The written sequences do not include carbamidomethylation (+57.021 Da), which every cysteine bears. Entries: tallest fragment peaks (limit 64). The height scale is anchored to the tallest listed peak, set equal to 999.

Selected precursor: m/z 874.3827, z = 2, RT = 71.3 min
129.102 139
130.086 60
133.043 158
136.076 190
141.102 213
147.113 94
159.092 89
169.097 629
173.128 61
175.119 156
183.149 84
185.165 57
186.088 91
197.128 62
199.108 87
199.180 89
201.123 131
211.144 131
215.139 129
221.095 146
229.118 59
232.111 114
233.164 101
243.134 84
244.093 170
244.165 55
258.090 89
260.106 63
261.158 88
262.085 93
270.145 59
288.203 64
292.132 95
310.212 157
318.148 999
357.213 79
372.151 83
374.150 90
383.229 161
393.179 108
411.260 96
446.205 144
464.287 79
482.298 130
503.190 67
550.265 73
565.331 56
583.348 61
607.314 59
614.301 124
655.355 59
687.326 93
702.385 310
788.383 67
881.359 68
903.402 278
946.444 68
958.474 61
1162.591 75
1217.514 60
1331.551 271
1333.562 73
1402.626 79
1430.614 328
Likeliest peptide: ATFMVHTDPCGNVPAM, very high
Modifications: only the fixed ones | Elemental formula: C74H114N20O23S3 | Intensity explained: 30% | Bond coverage: 8 of 15 | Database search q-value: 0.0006 | Cleavage: one end was not made by the enzyme | Residues whose order the peaks leave open: A1-V5, P9-G11, A15-M16
Ion assignments:
imm C(cam)	133.043
y2	221.095
y3	318.148
b5	550.265
b6	687.326
b7	788.383
b8	903.402
b11	1217.514
b12	1331.551
a13	1402.626
b13	1430.614

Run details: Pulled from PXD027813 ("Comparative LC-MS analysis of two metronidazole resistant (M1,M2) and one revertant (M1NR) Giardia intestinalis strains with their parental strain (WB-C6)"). The sample derives from Giardia lamblia ATCC 50803. Sample details: material: trophozoite cells; medium: TYI-S-33; strain: WB-C6; genotype: parental, metronidazole sensitive. Protease used: trypsin. Instrument: Q Exactive Plus (fragmentation by HCD).